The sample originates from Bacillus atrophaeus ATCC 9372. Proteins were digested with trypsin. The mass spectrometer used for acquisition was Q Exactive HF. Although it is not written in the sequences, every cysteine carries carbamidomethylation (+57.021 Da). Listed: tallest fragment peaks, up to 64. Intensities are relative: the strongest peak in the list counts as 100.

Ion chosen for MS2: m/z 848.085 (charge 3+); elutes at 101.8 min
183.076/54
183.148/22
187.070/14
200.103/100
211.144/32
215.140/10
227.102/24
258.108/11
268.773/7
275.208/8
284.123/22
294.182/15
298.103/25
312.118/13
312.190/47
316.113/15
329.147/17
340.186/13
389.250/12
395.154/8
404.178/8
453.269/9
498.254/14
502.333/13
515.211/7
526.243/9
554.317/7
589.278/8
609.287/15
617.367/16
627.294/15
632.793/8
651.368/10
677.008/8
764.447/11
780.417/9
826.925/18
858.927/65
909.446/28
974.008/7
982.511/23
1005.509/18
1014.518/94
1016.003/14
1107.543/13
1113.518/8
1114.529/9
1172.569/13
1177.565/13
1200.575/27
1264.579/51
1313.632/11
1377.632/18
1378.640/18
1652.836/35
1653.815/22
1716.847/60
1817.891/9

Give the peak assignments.
275.208: y2
389.250: y3
502.333: y4
617.367: y5
780.417: y6
1177.565: y9
589.278: y9++
1264.579: y10
632.793: y10++
1716.847: y14
858.927: y14++
1817.891: y15
909.446: y15++
1014.518: y17++
1107.543: y19++
200.103: b2
329.147: b3
515.211: b5
826.925: y14-CH4SO++
1005.509: y17-H2O++
183.076: b2-NH3
312.118: b3-NH3
183.148: int(PL-CO)
187.070: int(EG)
211.144: int(PL)
215.140: int(LT)
227.102: int(EP)
258.108: int(QE)
284.123: int(GEP)
294.182: int(PLT-H2O)
298.103: int(EGE-H2O)
312.190: int(PLT)
316.113: int(EGE)
340.186: int(EPL)
453.269: int(PELL)
651.368: int(PLTPEL)

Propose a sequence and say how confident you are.
AQEGEPLTPELLSSM(ox)YYDLNKK - near certain, 99%

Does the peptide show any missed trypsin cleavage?
1; cleavage was missed after K21.

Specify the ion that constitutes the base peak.
m/z 200.103, ion b2, the first 2 residues (AQ), charge 1+.